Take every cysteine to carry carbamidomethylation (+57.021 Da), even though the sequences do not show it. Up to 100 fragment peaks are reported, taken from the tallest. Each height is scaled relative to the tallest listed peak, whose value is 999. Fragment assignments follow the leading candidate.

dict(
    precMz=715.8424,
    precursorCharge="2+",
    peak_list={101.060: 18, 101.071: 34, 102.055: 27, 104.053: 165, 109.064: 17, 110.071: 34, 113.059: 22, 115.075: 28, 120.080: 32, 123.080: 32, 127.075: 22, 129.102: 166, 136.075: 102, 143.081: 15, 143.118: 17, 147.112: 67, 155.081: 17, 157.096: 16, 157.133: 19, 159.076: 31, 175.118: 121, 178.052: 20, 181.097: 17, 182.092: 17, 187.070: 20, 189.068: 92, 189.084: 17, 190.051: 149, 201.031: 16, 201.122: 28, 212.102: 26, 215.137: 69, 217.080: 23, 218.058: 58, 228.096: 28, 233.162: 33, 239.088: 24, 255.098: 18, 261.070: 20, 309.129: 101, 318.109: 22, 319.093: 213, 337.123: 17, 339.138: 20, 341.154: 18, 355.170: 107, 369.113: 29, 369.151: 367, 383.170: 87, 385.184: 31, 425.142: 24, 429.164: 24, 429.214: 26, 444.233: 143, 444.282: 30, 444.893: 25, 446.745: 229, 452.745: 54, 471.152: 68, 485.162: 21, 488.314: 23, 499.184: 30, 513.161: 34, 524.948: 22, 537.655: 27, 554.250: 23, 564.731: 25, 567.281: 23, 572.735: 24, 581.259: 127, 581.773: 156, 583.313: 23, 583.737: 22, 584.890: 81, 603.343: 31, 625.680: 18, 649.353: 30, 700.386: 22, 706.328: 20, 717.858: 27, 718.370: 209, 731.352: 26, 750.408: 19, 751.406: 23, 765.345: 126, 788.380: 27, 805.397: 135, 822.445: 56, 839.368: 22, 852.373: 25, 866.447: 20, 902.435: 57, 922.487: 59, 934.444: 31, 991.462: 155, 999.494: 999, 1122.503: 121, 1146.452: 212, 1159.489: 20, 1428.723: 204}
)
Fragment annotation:
102.055 → imm(E)
104.053 → imm(M)
110.071 → imm(H)
136.075 → imm(Y)
175.118 → y1+
190.051 → b1+
255.098 → b2-CH4SO+
319.093 → b2+
567.281 → y5+
788.380 → y7-NH3+
805.397 → y7+
902.435 → y8+
999.494 → y9+
Top hit: [+42.0106]-M[+15.9949]EIPPTHYAASR (prob. 0.95)
Molecular formula: C62H95N17O20S; Calculated monoisotopic mass: 1429.6660 Da; Error: +3.0 ppm; Share of listed intensity explained: 31%; Backbone bonds with an ion: 7 of 11; Protein's organism: Mus musculus; Precursor neutral mass: 1429.670 Da

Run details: Species listed for the study: Homo sapiens and Mus musculus. Enzyme used for proteolysis: trypsin. Where isotope peaks gave a fragment's charge, it was converted to its singly charged m/z.